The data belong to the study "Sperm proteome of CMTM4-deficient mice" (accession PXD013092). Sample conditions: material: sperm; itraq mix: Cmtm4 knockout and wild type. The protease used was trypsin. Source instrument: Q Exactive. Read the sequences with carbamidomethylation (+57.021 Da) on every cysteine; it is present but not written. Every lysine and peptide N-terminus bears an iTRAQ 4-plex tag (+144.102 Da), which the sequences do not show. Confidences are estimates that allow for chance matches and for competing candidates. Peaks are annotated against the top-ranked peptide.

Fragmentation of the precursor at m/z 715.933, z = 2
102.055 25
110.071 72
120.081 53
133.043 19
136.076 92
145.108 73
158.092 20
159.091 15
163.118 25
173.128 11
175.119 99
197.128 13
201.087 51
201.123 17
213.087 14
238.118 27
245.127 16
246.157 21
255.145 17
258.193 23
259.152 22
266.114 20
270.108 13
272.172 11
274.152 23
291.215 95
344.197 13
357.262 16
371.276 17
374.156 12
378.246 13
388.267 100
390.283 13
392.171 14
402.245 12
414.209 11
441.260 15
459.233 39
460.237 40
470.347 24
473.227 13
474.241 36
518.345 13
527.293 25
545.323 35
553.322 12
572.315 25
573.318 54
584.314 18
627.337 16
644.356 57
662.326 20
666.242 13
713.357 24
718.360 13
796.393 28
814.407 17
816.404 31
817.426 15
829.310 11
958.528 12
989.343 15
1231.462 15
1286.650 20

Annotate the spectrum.
291.215 is y1; 388.267 is y2; 259.152 is b1; 474.241 is b3; 718.360 is b5; 817.426 is b6; 120.081 is imm. F; 145.108 is intact tag

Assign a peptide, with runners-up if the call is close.
NSQPFVLLPK, probability 0.98

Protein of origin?
Protein Niban 1 (Niban1, Q3UW53), residues 150 to 159.

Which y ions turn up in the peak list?
y1 and y2.

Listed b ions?
b1, b3, b5 and b6.